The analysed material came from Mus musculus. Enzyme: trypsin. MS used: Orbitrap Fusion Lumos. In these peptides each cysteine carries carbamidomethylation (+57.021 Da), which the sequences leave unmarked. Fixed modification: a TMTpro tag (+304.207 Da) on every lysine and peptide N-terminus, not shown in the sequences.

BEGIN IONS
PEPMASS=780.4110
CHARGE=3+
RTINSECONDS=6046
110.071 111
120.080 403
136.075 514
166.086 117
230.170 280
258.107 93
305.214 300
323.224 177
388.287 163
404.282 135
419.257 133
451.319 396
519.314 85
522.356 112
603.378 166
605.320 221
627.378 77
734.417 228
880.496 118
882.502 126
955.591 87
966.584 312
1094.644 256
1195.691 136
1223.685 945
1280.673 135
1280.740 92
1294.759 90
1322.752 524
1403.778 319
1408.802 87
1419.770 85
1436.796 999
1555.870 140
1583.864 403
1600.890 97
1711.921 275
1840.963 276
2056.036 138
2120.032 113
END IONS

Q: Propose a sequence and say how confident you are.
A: NKDQEVNFQEYVAF (prob. 99%)

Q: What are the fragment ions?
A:
imm. F: 120.080
imm. Y: 136.075
y1: 166.086
int(QE): 258.107
intact tag: 305.214
b1: 419.257
b3: 966.584
b4: 1094.644
a5: 1195.691
b5: 1223.685
a6: 1294.759
b6: 1322.752
a7: 1408.802
b7-NH3: 1419.770
b7: 1436.796
a8: 1555.870
b8: 1583.864
b9: 1711.921
b10: 1840.963

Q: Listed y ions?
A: y1.

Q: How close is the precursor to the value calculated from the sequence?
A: The theoretical m/z is 780.4103, which gives an error of +0.9 ppm.